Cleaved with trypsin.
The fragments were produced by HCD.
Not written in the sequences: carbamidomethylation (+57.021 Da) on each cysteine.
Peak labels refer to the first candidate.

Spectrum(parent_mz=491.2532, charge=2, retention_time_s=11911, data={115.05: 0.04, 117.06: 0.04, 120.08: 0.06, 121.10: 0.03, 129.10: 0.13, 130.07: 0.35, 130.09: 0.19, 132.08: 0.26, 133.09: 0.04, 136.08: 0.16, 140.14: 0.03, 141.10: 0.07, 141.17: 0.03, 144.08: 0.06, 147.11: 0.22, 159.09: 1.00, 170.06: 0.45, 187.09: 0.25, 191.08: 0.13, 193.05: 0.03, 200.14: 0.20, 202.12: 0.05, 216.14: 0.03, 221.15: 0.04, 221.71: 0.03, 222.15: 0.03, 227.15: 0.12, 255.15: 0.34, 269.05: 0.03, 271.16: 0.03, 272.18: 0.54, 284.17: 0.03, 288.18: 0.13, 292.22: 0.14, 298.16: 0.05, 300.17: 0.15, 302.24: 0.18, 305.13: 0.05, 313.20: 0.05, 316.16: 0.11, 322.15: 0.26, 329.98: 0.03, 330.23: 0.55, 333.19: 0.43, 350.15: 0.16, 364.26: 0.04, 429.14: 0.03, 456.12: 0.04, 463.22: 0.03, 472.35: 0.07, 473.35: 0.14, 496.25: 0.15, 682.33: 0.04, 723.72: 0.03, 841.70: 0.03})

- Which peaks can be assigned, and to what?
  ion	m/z
y1	147.11
y2	333.19
y3	496.25
y4	682.33
b2	300.17
y1-H2O	129.10
y1-NH3	130.09
y2-NH3	316.16
a2	272.18
imm. Y	136.08
imm. W	159.09

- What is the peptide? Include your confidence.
  WIWYWK - fairly confident, 90%

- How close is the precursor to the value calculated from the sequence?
  From the calculated m/z, 491.2527, an error of +1.0 ppm follows.